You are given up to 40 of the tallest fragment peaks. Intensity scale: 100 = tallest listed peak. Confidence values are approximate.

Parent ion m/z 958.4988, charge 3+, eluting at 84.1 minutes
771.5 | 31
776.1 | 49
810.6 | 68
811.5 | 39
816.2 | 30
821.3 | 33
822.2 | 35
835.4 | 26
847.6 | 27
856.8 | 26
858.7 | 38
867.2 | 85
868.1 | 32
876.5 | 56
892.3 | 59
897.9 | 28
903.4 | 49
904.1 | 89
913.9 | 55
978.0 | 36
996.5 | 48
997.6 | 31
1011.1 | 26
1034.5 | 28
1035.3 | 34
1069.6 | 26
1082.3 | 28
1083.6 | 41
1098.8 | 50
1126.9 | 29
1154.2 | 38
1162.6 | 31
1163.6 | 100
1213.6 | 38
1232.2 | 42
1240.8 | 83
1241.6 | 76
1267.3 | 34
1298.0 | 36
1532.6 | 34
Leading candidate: EVLGEEGKNIKIIC[Carbamidomethyl]KIENQQGVNNF
Match probability: 90%
Not ruled out: none
Molecular formula: C124H205N35O41S
Monoisotopic mass: 2872.4753 Da
Backbone bonds with an ion: 7 of 24
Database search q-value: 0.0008
Protein match: Pyruvate kinase (pyk1, Q10208)
Location: 233-257
Residues whose order the peaks leave open: E1-I10, K11-K15, I16-E17, Q20-V22, N24-F25
Matched peaks: 1240.8 b22^2; 1098.8 b19^2; 1298.0 b23^2; 978.0 b17^2; 1162.6 y10; 1034.5 b18^2; 847.6 b15-18^2; 1069.6 b10; 856.8 b15^2

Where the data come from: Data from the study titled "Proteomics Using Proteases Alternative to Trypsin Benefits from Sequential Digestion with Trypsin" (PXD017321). The origin of the sample is Schizosaccharomyces pombe OY26. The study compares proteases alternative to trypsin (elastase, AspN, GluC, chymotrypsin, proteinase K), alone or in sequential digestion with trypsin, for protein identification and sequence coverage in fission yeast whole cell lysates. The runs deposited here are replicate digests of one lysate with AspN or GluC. Experimental condition: strain: oy26; material: whole cell lysate; extract: in-gel digest with AspN. The digestion used Asp-N. Measured on LTQ Orbitrap Elite (CID). Fragment m/z values are accurate only to about 0.5.